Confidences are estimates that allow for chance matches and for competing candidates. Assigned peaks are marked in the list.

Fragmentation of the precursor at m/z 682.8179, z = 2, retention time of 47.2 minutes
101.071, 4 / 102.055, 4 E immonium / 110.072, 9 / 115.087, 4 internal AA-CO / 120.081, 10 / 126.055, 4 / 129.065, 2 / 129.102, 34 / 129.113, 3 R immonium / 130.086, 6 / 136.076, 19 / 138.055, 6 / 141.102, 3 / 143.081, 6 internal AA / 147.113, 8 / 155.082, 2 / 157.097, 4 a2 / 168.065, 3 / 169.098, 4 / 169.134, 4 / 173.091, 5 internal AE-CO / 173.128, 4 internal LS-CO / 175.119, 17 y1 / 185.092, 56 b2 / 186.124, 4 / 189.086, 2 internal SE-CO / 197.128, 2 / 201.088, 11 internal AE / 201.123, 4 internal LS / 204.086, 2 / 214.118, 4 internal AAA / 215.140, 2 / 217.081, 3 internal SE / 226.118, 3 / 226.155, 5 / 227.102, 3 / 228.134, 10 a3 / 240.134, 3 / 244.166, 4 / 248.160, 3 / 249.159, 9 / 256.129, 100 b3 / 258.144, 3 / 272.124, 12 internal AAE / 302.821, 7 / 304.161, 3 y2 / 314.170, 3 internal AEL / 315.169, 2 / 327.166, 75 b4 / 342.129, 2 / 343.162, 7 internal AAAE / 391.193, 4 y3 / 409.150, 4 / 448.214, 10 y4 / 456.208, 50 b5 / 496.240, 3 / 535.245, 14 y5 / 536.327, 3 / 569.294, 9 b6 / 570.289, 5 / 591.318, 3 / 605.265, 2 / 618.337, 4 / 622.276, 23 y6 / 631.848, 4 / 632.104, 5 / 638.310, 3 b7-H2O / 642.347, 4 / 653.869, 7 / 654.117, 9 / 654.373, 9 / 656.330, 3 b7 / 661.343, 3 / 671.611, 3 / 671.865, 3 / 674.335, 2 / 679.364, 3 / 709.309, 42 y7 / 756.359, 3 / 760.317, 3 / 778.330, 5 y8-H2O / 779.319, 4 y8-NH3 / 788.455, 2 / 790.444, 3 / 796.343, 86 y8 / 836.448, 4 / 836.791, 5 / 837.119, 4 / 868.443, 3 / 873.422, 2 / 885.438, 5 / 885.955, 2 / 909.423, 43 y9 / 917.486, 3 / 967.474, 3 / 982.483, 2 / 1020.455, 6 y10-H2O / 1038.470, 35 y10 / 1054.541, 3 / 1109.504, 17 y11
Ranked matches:
1. [+42.0106]-AAAAELSSSSGSER	0.99
Modifications: acetylation on the N-terminus
Theoretical neutral mass: 1363.6216 Da
Error: -0.2 ppm
Bonds covered: 12 of 13
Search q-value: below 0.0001
Observed mass: 1363.621 Da

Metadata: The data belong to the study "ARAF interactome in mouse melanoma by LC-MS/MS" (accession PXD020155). The sample comes from Mus musculus. Sample details: strain: NRAS-mutated mouse melanoma cells; material: cultured melanoma cells; medium: HAM F-12 with 10% fetal bovine serum; extract: anti-ARAF immunoprecipitation, on-bead tryptic digest. The protease here was trypsin. Instrument used: Q Exactive HF-X. Fragmentation used: HCD.